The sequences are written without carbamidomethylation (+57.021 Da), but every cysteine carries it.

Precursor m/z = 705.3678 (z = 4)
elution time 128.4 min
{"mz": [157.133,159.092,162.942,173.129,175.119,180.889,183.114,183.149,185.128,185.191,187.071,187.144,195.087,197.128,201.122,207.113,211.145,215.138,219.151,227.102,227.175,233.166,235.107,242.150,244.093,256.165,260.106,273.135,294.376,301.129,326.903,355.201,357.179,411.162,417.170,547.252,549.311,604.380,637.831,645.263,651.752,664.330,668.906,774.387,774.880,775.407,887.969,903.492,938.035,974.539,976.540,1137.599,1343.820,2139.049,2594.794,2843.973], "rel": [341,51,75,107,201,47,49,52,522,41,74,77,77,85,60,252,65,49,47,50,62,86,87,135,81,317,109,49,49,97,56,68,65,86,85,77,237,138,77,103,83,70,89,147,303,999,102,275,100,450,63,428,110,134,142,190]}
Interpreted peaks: y1 +R 175.119, y4 +IFN 549.311, y6 +PE 775.407, y7 +K 903.492, y8 +A 974.539, y9 +Y 1137.599, y10^2+ +H 637.831, y13^2+ +SAD 774.387, b2 +IA 185.128, b3 +A 256.165, a2 157.133, int. IS-CO 173.129, int. IS-H2O 183.114, int. AD 187.071, int. IS 201.122, int. SF-CO 207.113, int. PE 227.102, int. LI 227.175, int. SF 235.107, int. LQ 242.150, int. DQ 244.093, int. HY-CO 273.135, int. HY 301.129, int. DQL 357.179, int. SADH 411.162
Proposed peptides: {"IAALQSFADQLISADHYAKPEIFNR": "probable, 90%"}
Mods: none
Chemical formula: C128H196N34O38
Calculated monoisotopic mass: 2817.4450 Da
Precursor error: -1.0 ppm
Cleavages seen: 10 of 24
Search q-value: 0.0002
Measured neutral mass: 2817.442 Da

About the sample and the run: Sample conditions: organism: Carassius carassius. The sample was digested using trypsin. Acquisition was done on Q Exactive.